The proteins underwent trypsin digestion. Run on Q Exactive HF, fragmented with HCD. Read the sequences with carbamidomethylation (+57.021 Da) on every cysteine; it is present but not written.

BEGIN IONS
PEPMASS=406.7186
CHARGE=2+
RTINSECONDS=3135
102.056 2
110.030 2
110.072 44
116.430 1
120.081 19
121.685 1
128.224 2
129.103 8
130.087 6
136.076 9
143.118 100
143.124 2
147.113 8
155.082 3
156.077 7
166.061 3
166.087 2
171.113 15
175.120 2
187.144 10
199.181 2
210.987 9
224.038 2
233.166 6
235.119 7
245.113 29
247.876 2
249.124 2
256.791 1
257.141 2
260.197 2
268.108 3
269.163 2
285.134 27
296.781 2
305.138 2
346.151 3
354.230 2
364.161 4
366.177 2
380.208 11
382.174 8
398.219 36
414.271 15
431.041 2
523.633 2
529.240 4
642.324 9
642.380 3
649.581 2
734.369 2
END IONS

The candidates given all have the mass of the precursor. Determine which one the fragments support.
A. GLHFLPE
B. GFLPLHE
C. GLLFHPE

It is C, GLLFHPE.

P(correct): 95%
Labelled peaks: a2 (143.118), immonium H (110.072), int(LFH) (398.219), y2 (245.113), int(FH) (285.134), immonium F (120.081), b2 (171.113), y5 (642.324), y3 (382.174), int(HP) (235.119), y3-H2O (364.161), y4 (529.240), int(FH-CO) (257.141), immonium E (102.056)